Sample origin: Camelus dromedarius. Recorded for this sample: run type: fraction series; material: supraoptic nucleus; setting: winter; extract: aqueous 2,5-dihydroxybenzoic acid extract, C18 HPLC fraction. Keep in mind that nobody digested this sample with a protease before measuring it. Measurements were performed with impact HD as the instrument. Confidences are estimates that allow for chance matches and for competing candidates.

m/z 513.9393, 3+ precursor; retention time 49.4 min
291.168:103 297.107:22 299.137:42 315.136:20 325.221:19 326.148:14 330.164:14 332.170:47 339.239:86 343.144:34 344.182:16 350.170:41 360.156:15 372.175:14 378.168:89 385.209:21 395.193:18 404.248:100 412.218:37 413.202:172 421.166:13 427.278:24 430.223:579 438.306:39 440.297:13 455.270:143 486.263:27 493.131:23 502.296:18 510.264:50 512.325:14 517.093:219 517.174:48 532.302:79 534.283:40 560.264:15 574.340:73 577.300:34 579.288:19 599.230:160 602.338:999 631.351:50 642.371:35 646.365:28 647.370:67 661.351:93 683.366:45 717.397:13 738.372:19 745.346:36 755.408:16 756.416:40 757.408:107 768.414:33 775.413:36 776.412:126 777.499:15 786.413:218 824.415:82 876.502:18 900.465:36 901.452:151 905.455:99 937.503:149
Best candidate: DYVPKLYEQLSGK
Reliability: confident, 99%
Theoretical neutral mass: 1538.7981 Da
Mass error: -1.3 ppm
Share of listed intensity explained: 16%
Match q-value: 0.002
Taxon: Camelus dromedarius
Residues the ladder does not order: D1-Y2, P4-K5, S11-K13
Annotation: y3 291.168 | y4 404.248 | y5 532.302 | y6 661.351 | y7 824.415 | y8 937.503 | y11 2+ 631.351 | b3 378.168 | b3-H2O 360.156 | b9-NH3 2+ 560.264 | a3 350.170